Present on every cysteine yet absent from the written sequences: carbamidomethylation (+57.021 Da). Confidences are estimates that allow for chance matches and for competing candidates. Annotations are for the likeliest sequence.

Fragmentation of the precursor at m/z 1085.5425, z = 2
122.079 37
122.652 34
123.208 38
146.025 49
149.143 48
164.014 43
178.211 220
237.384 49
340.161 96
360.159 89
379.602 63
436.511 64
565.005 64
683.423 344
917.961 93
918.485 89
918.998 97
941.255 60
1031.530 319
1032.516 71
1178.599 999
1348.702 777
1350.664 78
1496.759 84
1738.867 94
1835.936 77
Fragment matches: 683.423 [y7], 1031.530 [y10], 1178.599 [y11], 1348.702 [y13], 917.961 [y18 2+], 340.161 [int(PGAN)]
Match: FSTPGANFGIFCSTPGIAVAR
Est. probability: 90%
Calculated mass: 2169.0677 Da
Precursor error: +1.3 ppm
Bonds covered: 5 of 20
Protein match: Enoyl-CoA hydratase domain-containing protein 3, mitochondrial (LOC113493079, A0A7E5VEH5)
Residues: 149-169

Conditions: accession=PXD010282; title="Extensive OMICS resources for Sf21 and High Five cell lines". The study covers Spodoptera frugiperda and Trichoplusia ni. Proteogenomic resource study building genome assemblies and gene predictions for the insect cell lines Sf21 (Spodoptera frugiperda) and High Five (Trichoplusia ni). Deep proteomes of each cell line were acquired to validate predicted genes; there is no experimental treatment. Proteolysis was carried out with trypsin. Fragment m/z values are singly charged equivalents where a charge could be assigned, and as recorded otherwise.